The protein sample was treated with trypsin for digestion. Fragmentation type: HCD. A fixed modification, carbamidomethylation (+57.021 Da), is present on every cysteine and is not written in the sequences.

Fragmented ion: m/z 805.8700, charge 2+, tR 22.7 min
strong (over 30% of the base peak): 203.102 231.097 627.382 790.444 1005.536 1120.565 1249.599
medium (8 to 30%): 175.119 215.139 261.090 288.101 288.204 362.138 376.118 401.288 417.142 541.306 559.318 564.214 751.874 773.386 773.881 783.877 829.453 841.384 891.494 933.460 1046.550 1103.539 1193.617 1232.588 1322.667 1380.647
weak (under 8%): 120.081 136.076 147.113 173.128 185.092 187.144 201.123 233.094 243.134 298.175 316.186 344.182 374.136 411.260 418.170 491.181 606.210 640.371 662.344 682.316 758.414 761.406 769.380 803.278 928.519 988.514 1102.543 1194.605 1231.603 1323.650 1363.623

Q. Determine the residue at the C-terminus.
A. That is arginine (R).

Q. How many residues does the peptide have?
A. 13 amino acid residues.

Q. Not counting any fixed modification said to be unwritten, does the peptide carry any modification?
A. Yes, as follows: deamidation on Q4.

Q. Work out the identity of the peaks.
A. 136.076 = imm Y, 175.119 = y1, 203.102 = a2, 215.139 = int. EI-CO, 231.097 = b2, 233.094 = int. EM-CO, 243.134 = int. EI, 261.090 = int. EM, 288.204 = y2, 362.138 = b3, 376.118 = int. MQ(+0.98)D, 401.288 = y3, 491.181 = b4, 606.210 = b5, 627.382 = y5, 682.316 = y11-NH3^2, 790.444 = y6, 891.494 = y7, 988.514 = y8-NH3, 1005.536 = y8, 1102.543 = y9-H2O, 1103.539 = y9-NH3, 1120.565 = y9, 1231.603 = y10-H2O, 1232.588 = y10-NH3, 1249.599 = y10, 1363.623 = y11-NH3, 1380.647 = y11

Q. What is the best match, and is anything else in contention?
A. TEMQ(+0.98)DNTYPEILR
Est. probability: 0.99

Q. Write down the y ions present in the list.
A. y1, y2, y3, y5, y6, y7, y8, y9, y10 and y11.

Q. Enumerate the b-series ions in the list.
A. b2, b3, b4 and b5.